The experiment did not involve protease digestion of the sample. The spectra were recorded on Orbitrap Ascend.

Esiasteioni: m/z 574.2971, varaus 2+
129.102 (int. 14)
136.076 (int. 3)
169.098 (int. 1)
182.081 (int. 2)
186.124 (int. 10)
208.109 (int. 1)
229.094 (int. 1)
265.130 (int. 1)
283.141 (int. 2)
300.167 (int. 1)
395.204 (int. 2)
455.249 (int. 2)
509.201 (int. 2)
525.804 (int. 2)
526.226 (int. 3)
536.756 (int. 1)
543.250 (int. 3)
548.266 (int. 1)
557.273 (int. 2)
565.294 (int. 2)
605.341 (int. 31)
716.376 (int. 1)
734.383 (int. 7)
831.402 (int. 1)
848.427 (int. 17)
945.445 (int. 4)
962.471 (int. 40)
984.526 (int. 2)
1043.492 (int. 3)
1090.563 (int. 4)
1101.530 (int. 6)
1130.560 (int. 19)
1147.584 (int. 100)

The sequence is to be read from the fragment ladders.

The precursor ion (m/z 574.2971, charge 2+) has a neutral mass of 1146.580 Da.

y-ion ladder, read starting at the C-terminus, from H2O plus a proton (19.018):
y1 182.081: +163.063 = Y
y3 395.204: +213.123 = a gap that fits G + R, or N + V (order open)
y5 605.341: +210.137 = a gap that fits L/I + P (order open)
y6 734.383: +129.042 = E
y7 848.427: +114.044 = N
y8 962.471: +114.044 = N
y9 1090.563: +128.092 = K
MH+ exceeds the last y ion by 57.02, corresponding to G

The b series goes from the N-terminus, and its starting value is a proton (1.007):
b2 186.124: +185.117 = a gap that fits G + K (order open)
b3 300.167: +114.043 = N
b5 543.250: +243.083 = a gap that fits D + Q, or E + N, or G + W (order open)

From these steps alone: GKNNE[210.137][213.123]Y.

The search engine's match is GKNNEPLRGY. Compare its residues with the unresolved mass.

210.137 Da is PL, whose residues add up to 210.137.
213.123 Da is RG, whose residues add up to 213.123.
Its calculated mass is 1146.578 Da, and the precursor gives 1146.580.

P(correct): 99%
Peak identities: 136.076 (imm. Y), 169.098 (b2-NH3+), 182.081 (y1+), 186.124 (b2+), 229.094 (internal NN), 283.141 (b3-NH3+), 300.167 (b3+), 395.204 (y3+), 455.249 (b8++), 526.226 (b5-NH3+), 543.250 (b5+), 565.294 (p-H2O++), 605.341 (y5+), 716.376 (y6-H2O+), 734.383 (y6+), 831.402 (y7-NH3+), 848.427 (y7+), 945.445 (y8-NH3+), 962.471 (y8+), 1090.563 (y9+), 1147.584 (p+)